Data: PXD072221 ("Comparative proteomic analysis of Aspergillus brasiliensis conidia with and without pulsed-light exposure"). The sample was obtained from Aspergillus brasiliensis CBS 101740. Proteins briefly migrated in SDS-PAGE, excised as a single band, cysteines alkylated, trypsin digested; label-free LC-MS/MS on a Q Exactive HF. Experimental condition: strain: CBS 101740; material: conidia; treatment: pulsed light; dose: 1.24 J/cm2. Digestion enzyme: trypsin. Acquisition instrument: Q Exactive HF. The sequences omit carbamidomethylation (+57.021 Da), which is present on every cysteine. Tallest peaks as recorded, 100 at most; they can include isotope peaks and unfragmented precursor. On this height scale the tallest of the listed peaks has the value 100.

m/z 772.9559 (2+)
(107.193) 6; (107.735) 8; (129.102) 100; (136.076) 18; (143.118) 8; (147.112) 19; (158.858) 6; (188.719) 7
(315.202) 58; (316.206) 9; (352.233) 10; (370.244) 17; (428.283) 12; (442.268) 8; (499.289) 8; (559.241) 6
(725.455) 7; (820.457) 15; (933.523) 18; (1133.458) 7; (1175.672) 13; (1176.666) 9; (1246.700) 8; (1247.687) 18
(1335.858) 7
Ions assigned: 147.112: y1, 315.202: y3, 428.283: y4, 820.457: y7, 933.523: y8, 1175.672: y10, 1246.700: y11, 370.244: b4, 499.289: b5, 725.455: b7, 129.102: y1-H2O, 352.233: b4-H2O, 143.118: a2, 442.268: internal-LKAE, 136.076: immonium Y, 316.206: y3 iso1, 1176.666: y10 iso1
Proposed peptides:
1. GLKAEILTQYLPAK - very high, 99%
Formula: C72H121N17O20
Precursor error: -0.1 ppm
Explained intensity: 84%
Bonds covered: 8 of 13
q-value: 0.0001
Observed mass: 1543.897 Da
Order not fixed by the main ion series: G1-K3, T8-Y10, P12-A13